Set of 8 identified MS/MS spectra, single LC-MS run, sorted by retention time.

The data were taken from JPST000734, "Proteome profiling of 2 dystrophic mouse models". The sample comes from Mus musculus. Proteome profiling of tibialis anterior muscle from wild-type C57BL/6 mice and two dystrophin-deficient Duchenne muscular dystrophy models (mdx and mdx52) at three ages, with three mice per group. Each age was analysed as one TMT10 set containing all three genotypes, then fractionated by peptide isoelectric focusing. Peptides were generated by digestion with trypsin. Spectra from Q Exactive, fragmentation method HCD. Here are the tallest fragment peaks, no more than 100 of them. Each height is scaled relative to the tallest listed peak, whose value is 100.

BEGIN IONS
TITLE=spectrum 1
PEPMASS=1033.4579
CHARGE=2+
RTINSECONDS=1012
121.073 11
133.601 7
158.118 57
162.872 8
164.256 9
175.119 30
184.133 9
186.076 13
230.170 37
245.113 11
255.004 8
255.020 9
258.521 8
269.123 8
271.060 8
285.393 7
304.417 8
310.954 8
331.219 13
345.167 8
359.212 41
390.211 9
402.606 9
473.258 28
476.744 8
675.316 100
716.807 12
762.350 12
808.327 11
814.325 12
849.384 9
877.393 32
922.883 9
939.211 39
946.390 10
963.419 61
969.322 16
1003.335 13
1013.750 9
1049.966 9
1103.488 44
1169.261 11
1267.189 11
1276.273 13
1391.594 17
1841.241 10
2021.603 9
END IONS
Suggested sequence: [TMT6plex]-ENSDSSNPENQNMNTR, probability 0.99
Labelled peaks:
175.119 → y1
230.170 → tag ion
331.219 → a1
359.212 → b1
390.211 → y3
473.258 → b2
675.316 → b4
762.350 → b5
849.384 → b6
877.393 → y7
946.390 → b7-NH3
963.419 → b7
1103.488 → y9
1391.594 → y12

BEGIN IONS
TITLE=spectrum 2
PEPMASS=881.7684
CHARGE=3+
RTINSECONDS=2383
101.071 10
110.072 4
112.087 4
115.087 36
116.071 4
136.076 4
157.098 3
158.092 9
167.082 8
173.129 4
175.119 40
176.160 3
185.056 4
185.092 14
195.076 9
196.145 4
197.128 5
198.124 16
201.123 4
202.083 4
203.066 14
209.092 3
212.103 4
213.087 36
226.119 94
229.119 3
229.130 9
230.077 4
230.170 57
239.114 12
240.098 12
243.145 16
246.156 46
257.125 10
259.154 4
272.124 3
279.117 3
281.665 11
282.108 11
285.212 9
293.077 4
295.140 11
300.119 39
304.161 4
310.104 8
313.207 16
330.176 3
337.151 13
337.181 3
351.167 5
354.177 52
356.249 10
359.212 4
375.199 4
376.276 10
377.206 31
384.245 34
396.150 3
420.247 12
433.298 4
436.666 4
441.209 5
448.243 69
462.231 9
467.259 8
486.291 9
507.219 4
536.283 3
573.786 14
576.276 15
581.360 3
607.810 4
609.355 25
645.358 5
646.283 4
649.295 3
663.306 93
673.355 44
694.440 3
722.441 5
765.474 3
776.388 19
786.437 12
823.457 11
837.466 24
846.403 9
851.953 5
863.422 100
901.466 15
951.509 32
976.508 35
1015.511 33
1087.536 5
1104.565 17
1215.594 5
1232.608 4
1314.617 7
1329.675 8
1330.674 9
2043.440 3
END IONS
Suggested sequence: [TMT6plex]-M[Oxidation]APQLDNPDSPQQISISNSEAR, probability 0.99
Labelled peaks:
101.071 → immonium Q
112.087 → immonium R-NH3
157.098 → int. SP-CO
158.092 → y1-NH3
167.082 → int. SP-H2O
173.129 → int. IS-CO
175.119 → y1
185.056 → int. DS-H2O
185.092 → int. SP
198.124 → int. PQ-CO
201.123 → int. IS
202.083 → int. SN
203.066 → int. DS
212.103 → int. NP
213.087 → int. PD
226.119 → int. PQ
229.119 → int. LD
229.130 → y2-NH3
230.077 → int. DN
230.170 → tag ion
246.156 → y2
257.125 → int. QQ
282.108 → int. PDS-H2O
300.119 → int. PDS
354.177 → int. PQQ
375.199 → y3
377.206 → b1
384.245 → b2-CH4SO
420.247 → a2
441.209 → int. SPQQ
448.243 → b2
462.231 → y4
467.259 → int. PQQI
576.276 → y5
607.810 → y11-H2O++
609.355 → b4-CH4SO
645.358 → a4
646.283 → y6-NH3
663.306 → y6
673.355 → b4
722.441 → b5-CH4SO
776.388 → y7
786.437 → b5
837.466 → b6-CH4SO
846.403 → y8-NH3
863.422 → y8
901.466 → b6
951.509 → b7-CH4SO
976.508 → y9
1015.511 → b7
1087.536 → y10-NH3
1104.565 → y10
1215.594 → y11-NH3
1314.617 → b10
1329.675 → y12
1330.674 → y12 isotope

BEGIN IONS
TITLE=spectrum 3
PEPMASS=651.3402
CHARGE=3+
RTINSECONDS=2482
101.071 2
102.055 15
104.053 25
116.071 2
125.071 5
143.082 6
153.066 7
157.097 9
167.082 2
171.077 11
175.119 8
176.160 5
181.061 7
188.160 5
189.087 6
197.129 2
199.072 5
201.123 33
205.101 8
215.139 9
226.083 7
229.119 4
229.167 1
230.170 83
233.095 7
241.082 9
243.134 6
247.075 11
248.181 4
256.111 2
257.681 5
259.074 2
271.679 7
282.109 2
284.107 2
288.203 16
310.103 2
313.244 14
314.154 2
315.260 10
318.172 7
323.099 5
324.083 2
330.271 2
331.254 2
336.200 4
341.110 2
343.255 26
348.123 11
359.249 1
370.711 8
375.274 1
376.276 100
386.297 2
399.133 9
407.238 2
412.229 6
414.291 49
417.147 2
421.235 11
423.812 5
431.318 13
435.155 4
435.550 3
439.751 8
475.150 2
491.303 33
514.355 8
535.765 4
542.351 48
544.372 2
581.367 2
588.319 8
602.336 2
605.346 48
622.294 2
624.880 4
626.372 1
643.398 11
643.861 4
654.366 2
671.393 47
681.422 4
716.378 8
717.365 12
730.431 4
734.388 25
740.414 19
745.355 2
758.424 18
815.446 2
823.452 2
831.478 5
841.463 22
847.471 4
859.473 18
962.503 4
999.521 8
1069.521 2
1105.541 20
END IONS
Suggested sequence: [TMT6plex]-LAQESTMDIENDK[TMT6plex], probability 0.99
Labelled peaks:
101.071 → immonium Q
102.055 → immonium E
104.053 → immonium M
171.077 → int. ST-H2O
189.087 → int. ST
201.123 → int. DI-CO
205.101 → int. TM-CO
215.139 → int. IE-CO
229.119 → int. DI
230.170 → tag ion
233.095 → int. TM
243.134 → int. IE
247.075 → int. MD
315.260 → a1
343.255 → b1
348.123 → int. TMD
359.249 → y1-NH3
376.276 → y1
386.297 → a2
414.291 → b2
435.155 → int. STMD
491.303 → y2
514.355 → a3
542.351 → b3
588.319 → y3-NH3
605.346 → y3
643.398 → a4
654.366 → b4-NH3
671.393 → b4
716.378 → y4-H2O
717.365 → y4-NH3
730.431 → a5
734.388 → y4
740.414 → b5-H2O
758.424 → b5
831.478 → a6
841.463 → b6-H2O
847.471 → y5
859.473 → b6
962.503 → y6
1105.541 → b8

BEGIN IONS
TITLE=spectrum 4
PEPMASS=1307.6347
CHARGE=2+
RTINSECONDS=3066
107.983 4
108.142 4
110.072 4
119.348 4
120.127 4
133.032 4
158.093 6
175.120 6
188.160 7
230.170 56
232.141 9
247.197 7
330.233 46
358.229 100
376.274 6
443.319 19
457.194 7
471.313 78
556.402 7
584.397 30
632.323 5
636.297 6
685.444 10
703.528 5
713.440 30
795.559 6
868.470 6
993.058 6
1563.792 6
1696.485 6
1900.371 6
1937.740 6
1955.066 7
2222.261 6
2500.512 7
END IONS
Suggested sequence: [TMT6plex]-QLIEPVQYDEQGMAFSTSEGR, probability 0.90
Labelled peaks:
158.093 → y1-NH3
175.120 → y1
230.170 → tag ion
232.141 → y2
330.233 → a1
358.229 → b1
443.319 → a2
471.313 → b2
556.402 → a3
584.397 → b3
636.297 → y6
685.444 → a4
713.440 → b4

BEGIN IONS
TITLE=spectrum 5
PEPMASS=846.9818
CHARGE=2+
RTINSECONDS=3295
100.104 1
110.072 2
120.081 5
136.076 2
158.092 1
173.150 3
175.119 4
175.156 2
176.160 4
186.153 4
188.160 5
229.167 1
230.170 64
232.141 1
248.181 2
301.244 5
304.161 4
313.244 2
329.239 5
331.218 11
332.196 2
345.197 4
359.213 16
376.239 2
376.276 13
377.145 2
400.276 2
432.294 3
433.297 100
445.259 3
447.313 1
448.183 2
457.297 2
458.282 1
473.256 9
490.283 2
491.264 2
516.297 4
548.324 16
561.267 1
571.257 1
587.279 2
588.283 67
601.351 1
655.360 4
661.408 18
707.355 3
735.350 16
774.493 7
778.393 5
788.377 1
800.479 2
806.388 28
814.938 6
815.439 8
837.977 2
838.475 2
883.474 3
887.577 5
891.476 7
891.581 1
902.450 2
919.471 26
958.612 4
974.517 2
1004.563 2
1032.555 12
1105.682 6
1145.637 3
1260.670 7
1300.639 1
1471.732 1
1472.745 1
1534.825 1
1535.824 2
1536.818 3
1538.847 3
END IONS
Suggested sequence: [TMT6plex]-ENDFALIIDGK[TMT6plex], probability 0.99
Labelled peaks:
120.081 → immonium F
230.170 → tag ion
331.218 → a1
332.196 → int. FAL
359.213 → b1
376.276 → y1
377.145 → int. NDF
433.297 → y2
445.259 → a2
448.183 → int. NDFA
473.256 → b2
548.324 → y3
571.257 → b3-NH3
588.283 → b3
661.408 → y4
707.355 → a4
735.350 → b4
774.493 → y5
778.393 → a5
788.377 → b5-H2O
806.388 → b5
837.977 → parent-H2O++
838.475 → parent-NH3++
887.577 → y6
891.476 → a6
902.450 → b6-NH3
919.471 → b6
958.612 → y7
1004.563 → a7
1032.555 → b7
1105.682 → y8
1145.637 → b8
1260.670 → b9

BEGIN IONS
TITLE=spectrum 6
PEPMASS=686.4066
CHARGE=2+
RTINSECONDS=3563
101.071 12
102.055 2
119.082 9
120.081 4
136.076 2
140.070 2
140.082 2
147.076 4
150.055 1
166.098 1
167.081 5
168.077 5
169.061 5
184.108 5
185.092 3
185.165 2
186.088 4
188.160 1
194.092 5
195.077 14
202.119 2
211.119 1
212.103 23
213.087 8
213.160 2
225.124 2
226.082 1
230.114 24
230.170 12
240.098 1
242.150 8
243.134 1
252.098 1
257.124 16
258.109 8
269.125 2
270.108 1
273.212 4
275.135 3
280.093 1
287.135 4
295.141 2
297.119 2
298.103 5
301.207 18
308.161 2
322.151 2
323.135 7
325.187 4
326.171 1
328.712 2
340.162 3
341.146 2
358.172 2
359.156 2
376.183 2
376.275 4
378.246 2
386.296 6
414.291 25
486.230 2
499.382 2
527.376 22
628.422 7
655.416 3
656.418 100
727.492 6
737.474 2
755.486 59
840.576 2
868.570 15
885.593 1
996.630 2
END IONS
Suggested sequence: [TMT6plex]-AILEVLQTQGA, probability 0.99
Labelled peaks:
101.071 → immonium Q
102.055 → immonium E
147.076 → y2
185.165 → int. VL-CO
186.088 → int. QG
202.119 → int. QT-CO
212.103 → int. QT-H2O
213.160 → int. VL
225.124 → int. LE-H2O
230.114 → int. QT
230.170 → tag ion
242.150 → int. LQ
243.134 → int. LE
257.124 → y3-H2O
258.109 → y3-NH3
269.125 → int. TQG-H2O
273.212 → a1
275.135 → y3
287.135 → int. TQG
301.207 → b1
358.172 → y4-H2O
359.156 → y4-NH3
376.183 → y4
386.296 → a2
414.291 → b2
486.230 → y5-H2O
499.382 → a3
527.376 → b3
628.422 → a4
656.418 → b4
727.492 → a5
737.474 → b5-H2O
755.486 → b5
840.576 → a6
868.570 → b6
996.630 → b7

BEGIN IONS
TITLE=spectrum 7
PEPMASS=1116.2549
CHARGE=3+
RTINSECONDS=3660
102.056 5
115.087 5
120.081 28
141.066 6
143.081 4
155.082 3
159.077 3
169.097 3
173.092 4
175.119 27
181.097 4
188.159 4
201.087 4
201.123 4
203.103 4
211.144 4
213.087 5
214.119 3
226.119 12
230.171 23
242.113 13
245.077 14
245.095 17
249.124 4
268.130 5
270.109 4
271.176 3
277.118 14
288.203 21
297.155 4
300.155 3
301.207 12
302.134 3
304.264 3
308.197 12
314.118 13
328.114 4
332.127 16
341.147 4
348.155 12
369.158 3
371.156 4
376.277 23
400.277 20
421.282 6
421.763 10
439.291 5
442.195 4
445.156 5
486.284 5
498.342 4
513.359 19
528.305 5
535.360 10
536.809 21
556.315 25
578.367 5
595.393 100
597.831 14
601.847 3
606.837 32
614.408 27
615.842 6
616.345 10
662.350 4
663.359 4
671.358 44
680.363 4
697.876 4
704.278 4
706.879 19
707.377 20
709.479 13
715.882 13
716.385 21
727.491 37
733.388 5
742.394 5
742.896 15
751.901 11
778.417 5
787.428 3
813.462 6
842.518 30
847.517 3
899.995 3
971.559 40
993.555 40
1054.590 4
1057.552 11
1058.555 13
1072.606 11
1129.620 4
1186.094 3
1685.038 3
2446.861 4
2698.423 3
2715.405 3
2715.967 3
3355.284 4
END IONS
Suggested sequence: [TMT6plex]-AVLTIDETGTEAAAATVFEAVPM[Oxidation]SMPPILR, probability 0.98
Labelled peaks:
102.056 → immonium E
120.081 → immonium F
175.119 → y1
214.119 → int. AAA
230.171 → tag ion
271.176 → y2-NH3
288.203 → y2
300.155 → int. EAV
301.207 → b1
302.134 → int. TEA
308.197 → int. PPI
314.118 → int. PM[Oxidation]S-H2O
332.127 → int. PM[Oxidation]S
348.155 → int. FEA
400.277 → b2
421.282 → int. PPIL
498.342 → y4
513.359 → b3
578.367 → y5-NH3
595.393 → y5
614.408 → b4
709.479 → b5-H2O
727.491 → b5
813.462 → y7
842.518 → b6
971.559 → b7
993.555 → y9-CH4SO
1054.590 → b8-H2O
1057.552 → y9
1058.555 → y9 isotope
1072.606 → b8
1129.620 → b9

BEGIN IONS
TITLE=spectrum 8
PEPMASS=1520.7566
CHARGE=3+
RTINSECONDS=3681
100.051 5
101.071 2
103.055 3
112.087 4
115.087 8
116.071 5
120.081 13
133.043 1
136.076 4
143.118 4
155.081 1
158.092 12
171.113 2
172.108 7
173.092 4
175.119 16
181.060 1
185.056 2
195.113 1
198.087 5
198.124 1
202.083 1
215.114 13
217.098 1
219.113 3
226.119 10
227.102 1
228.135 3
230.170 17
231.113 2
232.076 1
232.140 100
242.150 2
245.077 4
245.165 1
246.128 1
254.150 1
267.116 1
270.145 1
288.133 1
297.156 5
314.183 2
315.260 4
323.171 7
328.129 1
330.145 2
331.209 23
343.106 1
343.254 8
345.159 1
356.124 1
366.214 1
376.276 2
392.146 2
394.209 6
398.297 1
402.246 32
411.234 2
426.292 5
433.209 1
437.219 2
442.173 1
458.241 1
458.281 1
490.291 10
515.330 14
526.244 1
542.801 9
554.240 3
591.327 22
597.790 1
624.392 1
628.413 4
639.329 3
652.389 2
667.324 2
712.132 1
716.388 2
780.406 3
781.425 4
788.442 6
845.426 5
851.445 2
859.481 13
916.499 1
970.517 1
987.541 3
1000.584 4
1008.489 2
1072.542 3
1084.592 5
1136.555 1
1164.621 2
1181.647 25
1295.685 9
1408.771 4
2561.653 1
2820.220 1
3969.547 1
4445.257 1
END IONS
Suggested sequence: [TMT6plex]-LM[Oxidation]PEEYQGGSFSISNLGM[Oxidation]FGIDEFAAVINPPQAC[Carbamidomethyl]ILAVGR, probability 0.90
Labelled peaks:
101.071 → immonium Q
112.087 → immonium R-NH3
120.081 → immonium F
133.043 → immonium C(cam)
136.076 → immonium Y
143.118 → int. LG-CO
158.092 → y1-NH3
171.113 → int. LG
175.119 → y1
195.113 → int. PP
198.124 → int. PQ-CO
202.083 → int. SN
215.114 → y2-NH3
219.113 → int. FA
226.119 → int. PQ
227.102 → int. PE
228.135 → int. NL
230.170 → tag ion
232.076 → int. AC[Carbamidomethyl]
232.140 → y2
242.150 → int. AAV
245.077 → int. DE
297.156 → int. PQA
314.183 → y3-NH3
315.260 → a1
323.171 → int. PPQ
331.209 → y3
343.254 → b1
345.159 → int. AC[Carbamidomethyl]I
392.146 → int. DEF
394.209 → int. PPQA
402.246 → y4
426.292 → b2-CH4SO
433.209 → int. FGID
458.241 → int. AC[Carbamidomethyl]IL
490.291 → b2
515.330 → y5
542.801 → y10++
554.240 → int. PPQAC[Carbamidomethyl]
591.327 → y11++
628.413 → y6
652.389 → b4-CH4SO
667.324 → int. PPQAC[Carbamidomethyl]I
716.388 → b4
781.425 → y15-NH3++
788.442 → y7
845.426 → b5
859.481 → y8
970.517 → y9-NH3
987.541 → y9
1008.489 → b6
1084.592 → y10
1136.555 → b7
1164.621 → y11-NH3
1181.647 → y11
1295.685 → y12
1408.771 → y13